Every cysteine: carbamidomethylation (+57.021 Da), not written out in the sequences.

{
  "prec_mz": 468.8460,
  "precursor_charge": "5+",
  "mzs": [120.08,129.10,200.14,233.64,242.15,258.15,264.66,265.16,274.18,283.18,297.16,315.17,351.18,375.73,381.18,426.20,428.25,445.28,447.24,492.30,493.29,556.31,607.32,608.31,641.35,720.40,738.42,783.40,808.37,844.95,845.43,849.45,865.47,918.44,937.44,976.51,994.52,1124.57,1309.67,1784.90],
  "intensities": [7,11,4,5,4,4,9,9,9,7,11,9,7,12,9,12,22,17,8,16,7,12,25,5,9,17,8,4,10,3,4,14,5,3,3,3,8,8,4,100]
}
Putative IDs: {"GKELQPGSHVQSDKEIDAFVR": "90%"}
Chemical formula: C101H162N30O34
Calculated monoisotopic mass: 2339.1870 Da
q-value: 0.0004
Ions assigned:
274.18,y2
492.30,y4
607.32,y5
720.40,y6
849.45,y7
1784.90,y16
315.17,b3
428.25,b4
556.31,b5
297.16,b3-H2O
242.15,LQ internal
258.15,KE internal
120.08,immonium F

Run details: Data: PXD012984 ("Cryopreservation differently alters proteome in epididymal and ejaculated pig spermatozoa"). Species of origin: Sus scrofa domesticus. Recorded for this sample: material: spermatozoa. For digestion, trypsin was used. The peptides were measured on TripleTOF 5600.